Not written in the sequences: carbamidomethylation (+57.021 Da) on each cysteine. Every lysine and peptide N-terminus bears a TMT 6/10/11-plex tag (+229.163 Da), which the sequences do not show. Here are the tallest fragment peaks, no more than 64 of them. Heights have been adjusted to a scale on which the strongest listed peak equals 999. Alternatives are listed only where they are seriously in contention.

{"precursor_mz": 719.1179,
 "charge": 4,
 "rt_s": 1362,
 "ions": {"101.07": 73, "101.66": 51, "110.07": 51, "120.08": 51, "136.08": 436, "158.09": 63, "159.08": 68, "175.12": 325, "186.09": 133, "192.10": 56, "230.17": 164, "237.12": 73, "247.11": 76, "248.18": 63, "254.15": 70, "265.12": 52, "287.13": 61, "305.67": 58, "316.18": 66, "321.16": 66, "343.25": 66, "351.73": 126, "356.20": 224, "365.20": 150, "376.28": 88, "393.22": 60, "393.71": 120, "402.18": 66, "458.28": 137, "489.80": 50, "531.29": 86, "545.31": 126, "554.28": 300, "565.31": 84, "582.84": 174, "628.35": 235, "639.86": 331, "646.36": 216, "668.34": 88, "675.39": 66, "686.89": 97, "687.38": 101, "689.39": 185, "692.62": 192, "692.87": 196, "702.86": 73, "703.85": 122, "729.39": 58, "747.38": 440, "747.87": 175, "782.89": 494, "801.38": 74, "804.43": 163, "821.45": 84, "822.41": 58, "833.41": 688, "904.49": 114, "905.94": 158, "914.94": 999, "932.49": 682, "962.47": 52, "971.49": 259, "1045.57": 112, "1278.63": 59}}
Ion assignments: 175.12 y1+, 565.31 y4+, 822.41 y6+, 554.28 y8++, 668.34 y10++, 703.85 y11++, 782.89 y13++, 833.41 y14++, 914.94 y15++, 971.49 y16++, 343.25 b1+, 458.28 b2+, 545.31 b3+, 646.36 b4+, 804.43 b6+, 932.49 b7+, 1045.57 b8+, 158.09 y1-NH3+, 321.16 y2-NH3+, 905.94 y15-H2O++, 962.47 y16-H2O++, 628.35 b4-H2O+, 729.39 b5-H2O+, 904.49 a7+, 159.08 int. TG, 186.09 int. GQ, 237.12 int. YT-CO, 247.11 int. YT-H2O, 265.12 int. YT, 287.13 int. TGQ, 101.07 immonium Q, 136.08 immonium Y, 230.17 cleaved tag
Candidate: IDSTTGQIYTASALDREQEQVYR
Match confidence: 99%
Competing matches: none found
Modified residues: only the fixed ones
Mass error: +0.7 ppm
Share of listed intensity explained: 65%
Bonds covered: 15 of 22
Protein's organism: Gallus gallus
Order not shown by the fragments: T5-G6, A11-S12, L14-D15, R16-E17, Q18-E19, Q20-Y22

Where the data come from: Material from Gallus gallus was analysed. Recorded for this sample: strain: specific-pathogen-free chicken; material: bursa of Fabricius; fraction: 8. Peptides were generated by digestion with trypsin. Instrument used: Q Exactive Plus. Fragmentation used: HCD.